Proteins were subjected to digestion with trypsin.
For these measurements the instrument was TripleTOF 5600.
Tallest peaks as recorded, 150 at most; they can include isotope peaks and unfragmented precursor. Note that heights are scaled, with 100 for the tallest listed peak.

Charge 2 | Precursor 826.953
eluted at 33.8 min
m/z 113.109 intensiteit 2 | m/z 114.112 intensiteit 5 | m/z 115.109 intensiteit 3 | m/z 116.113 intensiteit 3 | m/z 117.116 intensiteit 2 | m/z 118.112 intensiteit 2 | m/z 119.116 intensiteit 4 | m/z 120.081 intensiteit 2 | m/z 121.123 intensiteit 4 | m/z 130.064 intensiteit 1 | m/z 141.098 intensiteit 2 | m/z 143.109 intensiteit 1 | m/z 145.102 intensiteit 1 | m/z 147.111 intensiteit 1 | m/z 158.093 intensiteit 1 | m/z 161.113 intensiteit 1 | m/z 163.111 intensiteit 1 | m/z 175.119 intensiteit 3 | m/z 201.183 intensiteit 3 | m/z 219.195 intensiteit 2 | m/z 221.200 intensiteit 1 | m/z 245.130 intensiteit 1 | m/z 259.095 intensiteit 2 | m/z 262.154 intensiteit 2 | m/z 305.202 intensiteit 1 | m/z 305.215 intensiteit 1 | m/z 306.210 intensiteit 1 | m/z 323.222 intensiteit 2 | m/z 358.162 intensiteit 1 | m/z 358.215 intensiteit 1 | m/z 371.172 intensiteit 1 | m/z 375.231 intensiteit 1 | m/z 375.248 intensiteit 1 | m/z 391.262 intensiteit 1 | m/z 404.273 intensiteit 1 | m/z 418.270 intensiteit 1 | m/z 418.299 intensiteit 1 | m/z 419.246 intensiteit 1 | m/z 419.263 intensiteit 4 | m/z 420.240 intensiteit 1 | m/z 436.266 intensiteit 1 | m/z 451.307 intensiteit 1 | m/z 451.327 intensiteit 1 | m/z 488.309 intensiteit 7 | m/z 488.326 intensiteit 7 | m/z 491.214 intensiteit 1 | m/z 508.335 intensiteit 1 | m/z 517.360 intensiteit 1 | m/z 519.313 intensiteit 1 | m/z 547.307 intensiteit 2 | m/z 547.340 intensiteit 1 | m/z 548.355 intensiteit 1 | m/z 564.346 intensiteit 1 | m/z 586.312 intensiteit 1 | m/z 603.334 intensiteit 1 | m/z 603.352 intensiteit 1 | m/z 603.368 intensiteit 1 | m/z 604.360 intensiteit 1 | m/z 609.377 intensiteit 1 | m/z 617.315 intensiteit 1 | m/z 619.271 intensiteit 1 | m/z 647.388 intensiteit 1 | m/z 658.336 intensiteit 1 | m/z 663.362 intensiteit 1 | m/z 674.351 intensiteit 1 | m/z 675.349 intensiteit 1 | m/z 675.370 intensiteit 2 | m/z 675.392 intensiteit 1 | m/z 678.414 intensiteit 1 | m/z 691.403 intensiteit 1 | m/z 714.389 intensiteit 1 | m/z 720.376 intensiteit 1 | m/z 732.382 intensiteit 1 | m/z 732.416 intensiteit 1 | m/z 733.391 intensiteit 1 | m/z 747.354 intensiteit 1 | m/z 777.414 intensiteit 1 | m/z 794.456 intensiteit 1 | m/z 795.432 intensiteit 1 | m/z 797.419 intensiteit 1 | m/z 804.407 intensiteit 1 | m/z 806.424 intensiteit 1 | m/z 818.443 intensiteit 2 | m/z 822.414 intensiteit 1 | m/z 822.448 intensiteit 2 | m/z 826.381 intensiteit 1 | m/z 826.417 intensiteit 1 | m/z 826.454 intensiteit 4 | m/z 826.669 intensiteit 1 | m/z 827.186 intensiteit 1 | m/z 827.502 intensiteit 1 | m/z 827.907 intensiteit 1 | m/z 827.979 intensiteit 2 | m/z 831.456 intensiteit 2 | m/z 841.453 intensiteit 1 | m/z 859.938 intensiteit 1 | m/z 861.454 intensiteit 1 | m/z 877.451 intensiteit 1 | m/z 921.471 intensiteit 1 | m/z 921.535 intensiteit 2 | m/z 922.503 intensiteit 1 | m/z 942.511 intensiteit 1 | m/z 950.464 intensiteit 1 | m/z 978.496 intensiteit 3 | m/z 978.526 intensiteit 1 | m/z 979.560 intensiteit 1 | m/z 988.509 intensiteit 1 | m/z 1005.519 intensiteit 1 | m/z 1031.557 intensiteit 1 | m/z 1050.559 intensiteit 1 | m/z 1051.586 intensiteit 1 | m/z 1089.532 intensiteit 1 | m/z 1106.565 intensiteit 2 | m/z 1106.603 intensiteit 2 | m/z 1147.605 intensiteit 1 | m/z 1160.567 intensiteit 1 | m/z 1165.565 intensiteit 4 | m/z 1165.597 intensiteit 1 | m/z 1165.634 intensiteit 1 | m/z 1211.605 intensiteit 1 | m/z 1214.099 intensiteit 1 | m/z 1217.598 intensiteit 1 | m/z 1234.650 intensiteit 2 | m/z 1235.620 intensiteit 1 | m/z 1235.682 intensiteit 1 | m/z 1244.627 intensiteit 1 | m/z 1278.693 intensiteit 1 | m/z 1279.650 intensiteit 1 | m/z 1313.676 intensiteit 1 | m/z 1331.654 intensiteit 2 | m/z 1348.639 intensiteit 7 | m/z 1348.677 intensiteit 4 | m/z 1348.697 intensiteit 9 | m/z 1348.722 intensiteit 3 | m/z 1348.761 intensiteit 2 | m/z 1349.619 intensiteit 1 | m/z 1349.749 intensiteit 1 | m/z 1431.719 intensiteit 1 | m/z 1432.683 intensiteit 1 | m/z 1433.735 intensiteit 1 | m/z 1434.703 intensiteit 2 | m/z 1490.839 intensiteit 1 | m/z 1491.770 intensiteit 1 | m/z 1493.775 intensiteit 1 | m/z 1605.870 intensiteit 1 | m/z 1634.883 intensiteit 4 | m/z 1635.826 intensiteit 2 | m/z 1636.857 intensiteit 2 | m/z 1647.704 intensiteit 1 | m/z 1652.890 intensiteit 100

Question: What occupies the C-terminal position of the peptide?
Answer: It is arginine (R).

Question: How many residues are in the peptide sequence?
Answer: 11 amino acid residues.

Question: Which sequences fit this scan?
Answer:
- (itraq8)-NQQFVEDILSR | 0.99

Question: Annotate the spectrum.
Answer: {"113.11": "tag reporter", "114.11": "tag reporter", "115.11": "tag reporter", "116.11": "tag reporter", "117.12": "tag reporter", "118.11": "tag reporter", "119.12": "tag reporter", "158.09": "y1-NH3", "175.12": "y1", "262.15": "y2", "305.22": "whole tag", "358.22": "y3-NH3", "375.23": "y3", "391.26": "a1", "419.26": "b1", "488.33": "y4", "519.31": "a2", "547.31": "b2", "586.31": "y5-NH3", "603.33": "y5", "647.39": "a3", "658.34": "b3-NH3", "675.37": "b3", "714.39": "y6-H2O", "732.38": "y6", "818.44": "prec-NH3²⁺", "822.45": "b4", "831.46": "y7", "978.53": "y8", "1050.56": "b6", "1106.60": "y9", "1165.57": "b7", "1217.60": "y10-NH3", "1234.65": "y10", "1652.89": "prec"}

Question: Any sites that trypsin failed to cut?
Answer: No missed sites.

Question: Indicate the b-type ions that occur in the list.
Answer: b1, b2, b3, b4, b6 and b7.

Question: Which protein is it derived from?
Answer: Tropinone reductase (Ahy_A03g011400, A0A445DQP2), residues 170 to 180 (other genes whose proteins hold it: 1).

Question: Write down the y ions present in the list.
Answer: y1, y2, y3, y4, y5, y6, y7, y8, y9 and y10.